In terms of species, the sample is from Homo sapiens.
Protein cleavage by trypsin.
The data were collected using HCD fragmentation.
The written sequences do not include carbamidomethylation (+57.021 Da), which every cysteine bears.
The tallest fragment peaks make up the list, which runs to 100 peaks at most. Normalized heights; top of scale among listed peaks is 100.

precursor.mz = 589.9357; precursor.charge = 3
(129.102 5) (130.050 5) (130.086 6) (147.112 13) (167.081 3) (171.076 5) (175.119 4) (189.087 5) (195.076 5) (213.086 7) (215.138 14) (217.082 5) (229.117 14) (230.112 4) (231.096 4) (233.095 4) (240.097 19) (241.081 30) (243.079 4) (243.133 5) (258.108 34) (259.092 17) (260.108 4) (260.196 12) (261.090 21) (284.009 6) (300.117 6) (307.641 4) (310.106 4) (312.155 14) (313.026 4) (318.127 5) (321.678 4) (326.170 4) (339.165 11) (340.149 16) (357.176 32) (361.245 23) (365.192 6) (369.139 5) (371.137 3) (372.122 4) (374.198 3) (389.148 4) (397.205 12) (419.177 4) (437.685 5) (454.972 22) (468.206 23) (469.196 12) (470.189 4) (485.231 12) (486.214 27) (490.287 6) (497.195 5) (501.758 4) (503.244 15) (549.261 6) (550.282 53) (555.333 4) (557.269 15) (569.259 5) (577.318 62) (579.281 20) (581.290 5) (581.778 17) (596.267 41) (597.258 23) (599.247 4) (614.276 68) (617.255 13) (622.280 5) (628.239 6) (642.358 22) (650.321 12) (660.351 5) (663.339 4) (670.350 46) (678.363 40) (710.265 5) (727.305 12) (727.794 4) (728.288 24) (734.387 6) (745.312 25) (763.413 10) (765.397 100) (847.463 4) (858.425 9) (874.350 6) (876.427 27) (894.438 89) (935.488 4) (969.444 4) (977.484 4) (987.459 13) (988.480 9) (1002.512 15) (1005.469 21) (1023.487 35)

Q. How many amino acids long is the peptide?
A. It contains 15 residues.

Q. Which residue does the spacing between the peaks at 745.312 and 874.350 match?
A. Spacing 129.038 -> glutamate (E), residue mass 129.043.

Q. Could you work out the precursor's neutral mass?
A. That works out to 1766.785 Da: (m/z − 1.00728) × 3.

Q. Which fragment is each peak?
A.
y7	765.397
y8	894.438
b5	614.276
y5	577.318
b5-H2O	596.267
y6	678.363
y9	1023.487
b2	258.108
b3	357.176
b2-NH3	241.081
y8-H2O	876.427
b4	486.214
b6	745.312
b6-NH3	728.288
y3	361.245
b4-H2O	468.206
internal ME	261.090
y9-H2O	1005.469
b2-H2O	240.097
internal EE	259.092
b3-NH3	340.149
y9-H2O++	503.244
internal EV	229.117
internal TL	215.138
y1	147.112
b6-H2O	727.305
y2	260.196
b4-NH3	469.196
b3-H2O	339.165
internal ET-H2O	213.086
y1-NH3	130.086
b7	874.350
y4	490.287
internal EST-H2O	300.117
y1-H2O	129.102
internal EST	318.127
y6-H2O	660.351
internal ES	217.082
internal ST-H2O	171.076
internal ST	189.087
internal ME-H2O	243.079
internal EQM	389.148
internal QM	260.108
internal ME-CO	233.095
a2	230.112
internal ET	231.096
internal TSET	419.177
internal EQM-H2O	371.137
y7-H2O++	374.198

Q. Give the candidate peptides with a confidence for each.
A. QEVEQMEESTSETLK
Conf.: 99%

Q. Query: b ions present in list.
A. b2, b3, b4, b5, b6 and b7.

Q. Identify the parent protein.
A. Axonemal dynein light chain domain-containing protein 1 (AXDND1, Q5T1B0), residues 468 to 482.